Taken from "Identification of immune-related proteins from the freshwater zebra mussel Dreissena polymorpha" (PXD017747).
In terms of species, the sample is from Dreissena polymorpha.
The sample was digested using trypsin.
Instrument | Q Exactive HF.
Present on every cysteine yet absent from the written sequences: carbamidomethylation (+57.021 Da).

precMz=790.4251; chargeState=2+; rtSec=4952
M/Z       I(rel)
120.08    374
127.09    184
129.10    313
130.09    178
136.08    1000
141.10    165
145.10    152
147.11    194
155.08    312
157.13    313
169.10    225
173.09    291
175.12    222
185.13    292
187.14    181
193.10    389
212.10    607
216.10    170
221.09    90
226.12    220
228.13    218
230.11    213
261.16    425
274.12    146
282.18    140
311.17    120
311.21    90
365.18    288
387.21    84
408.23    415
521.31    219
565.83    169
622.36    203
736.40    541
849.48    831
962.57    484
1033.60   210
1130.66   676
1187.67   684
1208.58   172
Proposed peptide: ATGYGPALLNTLFGGK, probability 99%
Formula: C73H114N18O21 | Calculated monoisotopic mass: 1578.8406 Da | Share of listed intensity explained: 88% | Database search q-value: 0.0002 | From protein: Cytosol aminopeptidase domain-containing protein (DPMN_170265, A0A9D4DXI0) | Organism: Dreissena polymorpha | Precursor neutral mass: 1578.836 Da
Ions assigned:
* 120.08 = imm. F
* 129.10 = y_1-H2O
* 130.09 = y_1-NH3
* 136.08 = imm. Y
* 141.10 = int PA-CO
* 145.10 = a_2
* 147.11 = y_1
* 155.08 = b_2-H2O
* 157.13 = int AL-CO
* 169.10 = int PA
* 173.09 = b_2
* 185.13 = int AL
* 193.10 = int GY-CO
* 212.10 = b_3-H2O
* 216.10 = int NT
* 221.09 = int GY
* 226.12 = int GPA
* 228.13 = int LN
* 230.11 = b_3
* 261.16 = y_3
* 282.18 = int PAL
* 408.23 = y_4
* 521.31 = y_5
* 565.83 = y_11²⁺
* 622.36 = y_6
* 736.40 = y_7
* 849.48 = y_8
* 962.57 = y_9
* 1033.60 = y_10
* 1130.66 = y_11
* 1187.67 = y_12